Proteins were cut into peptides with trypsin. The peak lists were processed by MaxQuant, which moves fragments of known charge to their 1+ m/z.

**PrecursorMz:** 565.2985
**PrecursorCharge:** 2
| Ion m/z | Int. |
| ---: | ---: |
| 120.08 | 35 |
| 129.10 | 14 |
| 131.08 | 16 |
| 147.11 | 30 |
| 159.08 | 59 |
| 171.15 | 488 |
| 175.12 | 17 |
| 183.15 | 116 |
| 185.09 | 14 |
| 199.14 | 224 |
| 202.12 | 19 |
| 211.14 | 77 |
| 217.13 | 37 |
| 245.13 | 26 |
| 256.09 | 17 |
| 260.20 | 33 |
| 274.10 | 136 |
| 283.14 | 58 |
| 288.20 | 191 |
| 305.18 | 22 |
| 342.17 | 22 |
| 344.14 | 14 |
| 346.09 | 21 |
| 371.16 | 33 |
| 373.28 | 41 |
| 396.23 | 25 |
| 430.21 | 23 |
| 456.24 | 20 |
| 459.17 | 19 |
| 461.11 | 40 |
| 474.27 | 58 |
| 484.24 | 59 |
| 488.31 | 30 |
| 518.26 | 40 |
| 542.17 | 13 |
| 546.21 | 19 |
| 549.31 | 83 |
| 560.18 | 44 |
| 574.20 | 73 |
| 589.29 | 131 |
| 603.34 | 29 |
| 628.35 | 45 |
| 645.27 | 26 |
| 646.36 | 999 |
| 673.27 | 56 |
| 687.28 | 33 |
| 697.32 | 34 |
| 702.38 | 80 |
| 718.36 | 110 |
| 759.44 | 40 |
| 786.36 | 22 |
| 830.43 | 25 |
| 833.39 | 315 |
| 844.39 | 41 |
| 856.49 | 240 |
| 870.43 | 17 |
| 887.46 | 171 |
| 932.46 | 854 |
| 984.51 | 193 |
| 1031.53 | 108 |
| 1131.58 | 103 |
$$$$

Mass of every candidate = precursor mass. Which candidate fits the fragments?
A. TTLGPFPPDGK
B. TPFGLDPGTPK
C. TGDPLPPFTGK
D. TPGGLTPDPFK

Best fit: C
Ion matches (b and y): 1 for A, 1 for B, 10 for C and 1 for D.

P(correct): 0.99
Fragment ions:
y6	646.36
y8	856.49
b3	274.10
y5	549.31
b5	484.24
b2	159.08
y6-18	628.35
y7	759.44
F immonium	120.08
b4	371.16
y1	147.11
y3	305.18
b3-18	256.09
a2	131.08
y1-18	129.10